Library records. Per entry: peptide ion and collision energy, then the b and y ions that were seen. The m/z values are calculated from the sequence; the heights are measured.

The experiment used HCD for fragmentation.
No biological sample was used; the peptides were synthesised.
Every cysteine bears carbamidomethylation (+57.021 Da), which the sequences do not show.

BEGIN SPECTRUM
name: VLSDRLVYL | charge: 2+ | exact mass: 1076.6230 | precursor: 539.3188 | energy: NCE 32
#MZ	height (%)	label
132.1019	11.0	y1
213.1598	13.0	b2
295.1652	22.0	y2
342.7056	2.0	b6 2+
571.3198	9.0	b5
663.4188	5.0	y5
684.4039	16.0	b6
778.4457	4.0	y6
783.4723	39.0	b7
865.4778	100.0	y7
946.5356	14.0	b8
978.5618	21.0	y8
END SPECTRUM

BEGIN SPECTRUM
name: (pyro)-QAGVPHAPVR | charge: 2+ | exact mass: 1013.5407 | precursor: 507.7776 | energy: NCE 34
#MZ	height (%)	label
175.1190	9.0	y1
183.0764	2.0	b2
290.1717	27.0	y5 2+
338.6981	100.0	y6 2+
339.1663	4.0	b4
371.2401	23.0	y3
442.2773	37.0	y4
573.2780	7.0	b6
579.3362	16.0	y5
644.3151	4.0	b7
676.3889	76.0	y6
END SPECTRUM

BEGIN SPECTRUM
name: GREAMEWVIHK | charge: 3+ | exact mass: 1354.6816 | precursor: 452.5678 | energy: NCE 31
#MZ	height (%)	label
147.1128	10.0	y1
207.6084	2.0	b4 2+
214.1299	4.0	b2
248.6657	6.0	y4 2+
273.1287	2.0	b5 2+
284.1717	66.0	y2
337.6500	2.0	b6 2+
341.7054	9.0	y5 2+
343.1725	12.0	b3
397.2558	41.0	y3
414.2096	64.0	b4
430.6896	4.0	b7 2+
496.3242	49.0	y4
545.2501	75.0	b5
674.2927	100.0	b6
682.4035	38.0	y5
811.4461	12.0	y6
860.3719	24.0	b7
959.4404	6.0	b8
1072.5244	3.0	b9
END SPECTRUM

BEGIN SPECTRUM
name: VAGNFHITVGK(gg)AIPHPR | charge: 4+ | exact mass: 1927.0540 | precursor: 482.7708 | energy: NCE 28
#MZ	height (%)	label
171.1128	17.0	b2
175.1190	4.0	y1
228.1343	2.0	b3
253.6453	15.0	y4 2+
272.1717	10.0	y2
313.6559	1.0	b6 2+
345.7059	1.0	y6 2+
409.2306	4.0	y3
437.2386	2.0	b12 3+
466.7749	2.0	y7 2+
480.6125	2.0	y12 3+
489.2456	2.0	b5
495.2856	8.0	y8 2+
506.2834	100.0	y4
507.2842	22.0	b14 3+
544.8198	5.0	y9 2+
586.6568	41.0	y15 3+
595.3436	9.0	y10 2+
610.3358	50.0	y16 3+
619.3674	13.0	y5
626.3045	2.0	b6
651.8857	6.0	y11 2+
690.4045	18.0	y6
720.4152	7.0	y12 2+
793.9493	3.0	y13 2+
840.4363	6.0	b8
989.5639	2.0	y8
END SPECTRUM

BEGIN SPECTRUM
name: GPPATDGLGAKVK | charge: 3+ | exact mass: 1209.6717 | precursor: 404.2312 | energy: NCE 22
#MZ	height (%)	label
155.0815	11.0	b2
444.7611	2.0	y9 2+
480.2797	5.0	y10 2+
502.3347	5.0	y5
528.8060	100.0	y11 2+
596.2675	2.0	b7
672.4403	2.0	y7
787.4672	1.0	y8
888.5149	4.0	y9
959.5520	1.0	y10
END SPECTRUM

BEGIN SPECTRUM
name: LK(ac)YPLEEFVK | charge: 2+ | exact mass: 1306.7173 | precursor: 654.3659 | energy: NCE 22
#MZ	height (%)	label
147.1128	4.0	y1
246.1812	2.0	y2
284.1969	83.0	b2
393.2496	3.0	y3
447.2602	42.0	b3
512.7711	5.0	y8 2+
522.2922	3.0	y4
597.8239	12.0	y9 2+
651.3348	2.0	y5
657.3970	2.0	b5
861.4716	67.0	y7
915.4822	3.0	b7
1024.5350	100.0	y8
1062.5507	2.0	b8
1161.6190	2.0	b9
END SPECTRUM

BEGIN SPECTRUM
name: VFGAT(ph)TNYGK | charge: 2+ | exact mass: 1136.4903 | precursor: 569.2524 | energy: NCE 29
#MZ	height (%)	label
147.1128	5.0	y1
204.1343	10.0	y2
247.1441	36.0	b2
304.1656	16.0	b3
367.1976	10.0	y3
375.2027	3.0	b4
417.6733	1.0	y7 2+
446.1840	4.0	y8 2+
481.2405	11.0	y4
519.7183	51.0	y9 2+
582.2882	23.0	y5
763.3022	7.0	y6
771.3073	1.0	b7
834.3394	5.0	y7
891.3608	100.0	y8
1038.4292	19.0	y9
END SPECTRUM

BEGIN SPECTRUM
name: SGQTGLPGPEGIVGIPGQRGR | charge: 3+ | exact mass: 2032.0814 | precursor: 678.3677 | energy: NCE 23
#MZ	height (%)	label
273.1194	3.0	b3
374.1670	3.0	b4
431.1885	2.0	b5
544.2725	10.0	b6
668.3782	1.0	y13 2+
696.8890	3.0	y14 2+
745.4153	100.0	y15 2+
801.9573	4.0	y16 2+
830.4681	12.0	y17 2+
880.9919	10.0	y18 2+
END SPECTRUM

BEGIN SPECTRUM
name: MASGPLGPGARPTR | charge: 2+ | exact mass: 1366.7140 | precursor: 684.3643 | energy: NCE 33
#MZ	height (%)	label
175.1190	84.9	y1
203.0849	41.1	b2
290.1169	13.7	b3
347.1384	15.1	b4
373.2194	86.3	y3
377.7196	12.3	y7 2+
406.2303	30.1	y8 2+
444.1911	11.0	b5
511.2987	57.5	y10 2+
539.8094	78.1	y11 2+
557.2752	9.6	b6
583.3254	100.0	y12 2+
614.2966	11.0	b7
618.8440	49.3	y13 2+
754.4318	35.6	y7
811.4533	35.6	y8
995.5091	47.9	b11
1021.5901	8.2	y10
1078.6116	5.5	y11
1165.6437	26.0	y12
1193.6095	27.4	b13
END SPECTRUM

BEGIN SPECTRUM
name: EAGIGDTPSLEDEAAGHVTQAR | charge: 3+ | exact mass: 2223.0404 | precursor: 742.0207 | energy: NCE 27
#MZ	height (%)	label
175.1190	2.0	y1
201.0870	4.0	b2
246.1561	2.0	y2
258.1085	17.0	b3
371.1925	6.0	b4
374.2146	1.0	y3
428.2140	1.0	b5
475.2623	6.0	y4
543.2409	2.0	b6
574.3307	3.0	y5
577.7811	1.0	y11 2+
642.3024	4.0	y12 2+
644.2886	3.0	b7
698.8444	5.0	y13 2+
711.3896	3.0	y6
742.3604	14.0	y14 2+
768.4111	8.0	y7
790.8868	84.0	y15 2+
839.4482	6.0	y8
841.4106	31.0	y16 2+
898.9241	16.0	y17 2+
910.4854	5.0	y9
927.4348	100.0	y18 2+
983.9769	5.0	y19 2+
1012.4876	10.0	y20 2+
1039.5280	3.0	y10
1154.5549	5.0	y11
1283.5974	4.0	y12
1580.7664	1.0	y15
END SPECTRUM

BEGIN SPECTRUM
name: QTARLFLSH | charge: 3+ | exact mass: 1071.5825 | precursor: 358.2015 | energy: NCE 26
#MZ	height (%)	label
156.0768	100.0	y1
243.1088	36.8	y2
252.1343	1.5	y4 2+
356.1928	30.9	y3
386.7269	13.2	y6 2+
422.2454	27.9	y7 2+
459.2638	5.9	b8 2+
472.7693	19.1	y8 2+
503.2613	13.2	y4
616.3453	4.4	y5
END SPECTRUM

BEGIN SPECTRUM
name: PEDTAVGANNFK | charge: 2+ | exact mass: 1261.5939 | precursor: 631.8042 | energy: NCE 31
#MZ	height (%)	label
147.1128	11.0	y1
227.1026	57.0	b2
294.1812	10.0	y2
342.1296	73.0	b3
408.2242	12.0	y3
443.1772	20.0	b4
514.2144	38.0	b5
522.2671	16.0	y4
593.3042	11.0	y5
613.2828	15.0	b6
650.3256	100.0	y6
670.3043	2.0	b7
749.3940	67.0	y7
820.4312	39.0	y8
921.4789	30.0	y9
969.4272	3.0	b10
1036.5059	67.0	y10
1165.5483	27.0	y11
END SPECTRUM

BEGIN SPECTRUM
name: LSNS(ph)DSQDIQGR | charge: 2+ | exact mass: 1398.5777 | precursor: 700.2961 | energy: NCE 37
#MZ	height (%)	label
175.1190	37.0	y1
201.1234	31.0	b2
232.1404	97.0	y2
315.1663	9.0	b3
360.1990	100.0	y3
473.2831	93.0	y4
588.3100	94.0	y5
716.3686	35.0	y6
803.4006	9.0	y7
918.4276	8.0	y8
1085.4259	18.0	y9
END SPECTRUM

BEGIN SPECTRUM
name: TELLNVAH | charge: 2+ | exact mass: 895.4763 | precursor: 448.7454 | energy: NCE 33
#MZ	height (%)	label
156.0768	78.0	y1
227.1139	59.0	y2
231.0975	100.0	b2
277.1583	1.0	y5 2+
326.1823	17.0	y3
344.1816	12.0	b3
440.2252	34.0	y4
553.3093	35.0	y5
666.3933	34.0	y6
795.4359	3.0	y7
END SPECTRUM